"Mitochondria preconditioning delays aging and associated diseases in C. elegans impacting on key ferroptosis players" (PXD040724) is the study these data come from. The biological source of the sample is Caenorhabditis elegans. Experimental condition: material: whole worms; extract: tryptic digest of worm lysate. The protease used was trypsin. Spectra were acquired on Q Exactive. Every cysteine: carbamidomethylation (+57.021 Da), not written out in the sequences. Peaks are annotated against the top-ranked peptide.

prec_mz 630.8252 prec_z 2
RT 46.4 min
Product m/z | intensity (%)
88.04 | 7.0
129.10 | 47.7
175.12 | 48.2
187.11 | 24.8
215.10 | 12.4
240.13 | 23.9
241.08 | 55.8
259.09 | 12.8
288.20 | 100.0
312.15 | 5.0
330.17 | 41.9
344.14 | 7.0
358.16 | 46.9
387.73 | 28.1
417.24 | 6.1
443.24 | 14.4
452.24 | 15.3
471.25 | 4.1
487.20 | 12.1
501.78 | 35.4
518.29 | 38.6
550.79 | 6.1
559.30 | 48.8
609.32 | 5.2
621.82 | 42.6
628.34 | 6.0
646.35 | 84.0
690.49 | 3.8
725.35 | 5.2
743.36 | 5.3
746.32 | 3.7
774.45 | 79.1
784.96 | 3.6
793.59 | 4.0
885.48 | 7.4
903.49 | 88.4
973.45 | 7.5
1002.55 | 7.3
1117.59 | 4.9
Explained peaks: 88.04 [immonium D], 175.12 [y1], 187.11 [internal DV-CO], 215.10 [internal DV], 241.08 [b2-H2O], 259.09 [b2], 288.20 [y2], 330.17 [a3], 344.14 [internal DVE], 358.16 [b3], 387.73 [y6^2+], 417.24 [y3], 443.24 [y7-H2O^2+], 452.24 [y7^2+], 487.20 [b4], 501.78 [y8^2+], 518.29 [y4], 550.79 [y9-NH3^2+], 559.30 [y9^2+], 621.82 [precursor-H2O^2+], 628.34 [y5-H2O], 646.35 [y5], 725.35 [b6-H2O], 743.36 [b6], 774.45 [y6], 885.48 [y7-H2O], 903.49 [y7], 973.45 [b8], 1002.55 [y8], 1117.59 [y9]
Proposed sequence: [+42.0106]-TDVEKQTEIR
Est. probability: 99%
Chemical formula: C52H89N15O21; Theoretical neutral mass: 1259.6357 Da; Explained intensity: 90%; Bond coverage: 9 of 9; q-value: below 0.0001; Protein match: Large ribosomal subunit protein uL5A (rpl-11.1, Q94300); Residues: 2-11; Protein's organism: Caenorhabditis elegans; Observed mass: 1259.636 Da